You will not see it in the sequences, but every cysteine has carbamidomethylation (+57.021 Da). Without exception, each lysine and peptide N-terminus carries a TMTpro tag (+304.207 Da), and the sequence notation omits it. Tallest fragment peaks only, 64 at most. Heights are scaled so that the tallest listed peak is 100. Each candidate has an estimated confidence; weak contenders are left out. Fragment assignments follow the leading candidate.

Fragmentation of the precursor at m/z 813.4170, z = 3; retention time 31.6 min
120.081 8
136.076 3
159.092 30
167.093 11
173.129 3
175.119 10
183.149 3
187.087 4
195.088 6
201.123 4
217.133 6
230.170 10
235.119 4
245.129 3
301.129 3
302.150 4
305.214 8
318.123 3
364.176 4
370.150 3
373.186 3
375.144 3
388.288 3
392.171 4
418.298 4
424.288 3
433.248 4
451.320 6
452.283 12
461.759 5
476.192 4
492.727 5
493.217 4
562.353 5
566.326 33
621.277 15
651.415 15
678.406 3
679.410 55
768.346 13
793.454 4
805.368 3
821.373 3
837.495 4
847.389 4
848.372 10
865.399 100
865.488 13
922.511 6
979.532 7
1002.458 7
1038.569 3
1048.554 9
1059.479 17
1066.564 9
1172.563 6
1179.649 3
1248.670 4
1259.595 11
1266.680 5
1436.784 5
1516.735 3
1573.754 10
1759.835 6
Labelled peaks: 175.119 -> y1 | 392.171 -> y3 | 493.217 -> y4 | 621.277 -> y6 | 768.346 -> y7 | 865.399 -> y8 | 1002.458 -> y9 | 1059.479 -> y10 | 1172.563 -> y11 | 1259.595 -> y12 | 1516.735 -> y15 | 1573.754 -> y16 | 1759.835 -> y17 | 452.283 -> b1 | 566.326 -> b2 | 679.410 -> b3 | 865.488 -> b4 | 922.511 -> b5 | 979.532 -> b6 | 1066.564 -> b7 | 1179.649 -> b8 | 1266.680 -> b9 | 1436.784 -> b11 | 318.123 -> y2-17 | 375.144 -> y3-17 | 476.192 -> y4-17 | 847.389 -> y8-18 | 848.372 -> y8-17 | 492.727 -> y9-18^2 | 1048.554 -> b7-18 | 1248.670 -> b9-18 | 424.288 -> a1 | 651.415 -> a3 | 837.495 -> a4 | 1038.569 -> a7 | 167.093 -> int GH-28 | 173.129 -> int SL-28 | 195.088 -> int GH | 201.123 -> int SL | 217.133 -> int PF-28 | 235.119 -> int HP | 245.129 -> int PF | 301.129 -> int WGG | 302.150 -> int PFG | 373.186 -> int PFGA | 120.081 -> imm. F | 159.092 -> imm. W | 305.214 -> intact tag
ID: FNIWGGSLSLGHPFGATGCR
Certainty: firm
Monoisotopic mass: 2437.2286 Da
Error: +0.2 ppm
Explained intensity: 89%
Bonds covered: 17 of 19
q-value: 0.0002
Taxon: Mus musculus

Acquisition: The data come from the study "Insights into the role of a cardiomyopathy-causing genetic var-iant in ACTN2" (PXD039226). The sample analysed here came from Mus musculus. Recorded for this sample: strain: C57BL/6J; material: embryonic heart ventricle; time: embryonic day 15.5; multiplexed genotypes: wild type and homozygous Actn2 p.Met228Thr (6 each). Proteolysis: trypsin. The mass spectrometer was Q Exactive HF.